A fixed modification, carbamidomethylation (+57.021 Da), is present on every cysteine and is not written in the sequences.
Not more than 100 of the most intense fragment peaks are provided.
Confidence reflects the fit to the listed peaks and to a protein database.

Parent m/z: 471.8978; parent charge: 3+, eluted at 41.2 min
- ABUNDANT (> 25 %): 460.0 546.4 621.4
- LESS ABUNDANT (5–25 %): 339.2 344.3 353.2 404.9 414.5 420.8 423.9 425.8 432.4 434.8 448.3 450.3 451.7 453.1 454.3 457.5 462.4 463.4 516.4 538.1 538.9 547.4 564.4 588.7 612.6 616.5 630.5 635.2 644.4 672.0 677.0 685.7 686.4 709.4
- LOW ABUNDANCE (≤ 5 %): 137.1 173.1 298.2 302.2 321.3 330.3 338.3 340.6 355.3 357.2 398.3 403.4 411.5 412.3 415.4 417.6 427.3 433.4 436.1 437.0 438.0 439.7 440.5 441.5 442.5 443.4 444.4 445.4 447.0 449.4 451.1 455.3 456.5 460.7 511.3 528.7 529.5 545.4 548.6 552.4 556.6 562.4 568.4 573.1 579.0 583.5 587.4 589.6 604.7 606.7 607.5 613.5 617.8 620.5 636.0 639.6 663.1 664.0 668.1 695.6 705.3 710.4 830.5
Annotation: 302.2 y2 +FK[Label:13C(6)15N(2)], 546.4 y4 +PF, 709.4 y5 +Y, 423.9 y6^2+ +H, 538.1 y9^2+ +GTA, 635.2 y11^2+ +GH, 453.1 y12^3+ +S, 339.2 b4, 705.3 b8, 353.2 b8^2+, 434.8 b9^2+ +Y, 630.5 b12^2+ +PFF, 420.8 b12^3+, 425.8 b9-18^2+, 621.4 b12-18^2+, 547.4 y4 M+1, 710.4 y5 M+1
Ranked matches:
1. GSGHGTAHYPFFK[Label:13C(6)15N(2)] [confident, 99%]
Mods: a heavy SILAC label on K13
Formula: C60[13C]6H88N16[15N]2O17
Mass error: -0.1 ppm
Cleavages seen: 8 of 12
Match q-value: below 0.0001
From protein: Uncharacterized protein (NWMN_0191, A0A0H3K6H8)
Residues: 399-411
Measured neutral mass: 1412.672 Da
Order not shown by the fragments: G3-H4, G5-A7, P10-F11

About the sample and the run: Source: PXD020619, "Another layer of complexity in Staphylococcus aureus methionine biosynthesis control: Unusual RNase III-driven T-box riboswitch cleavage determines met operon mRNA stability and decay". Material from Staphylococcus aureus subsp. aureus str. Newman was analysed. Enzymatic digestion was performed using trypsin. MS/MS fragmentation: CID. Low-resolution MS/MS; allow 0.5 m/z on fragment masses.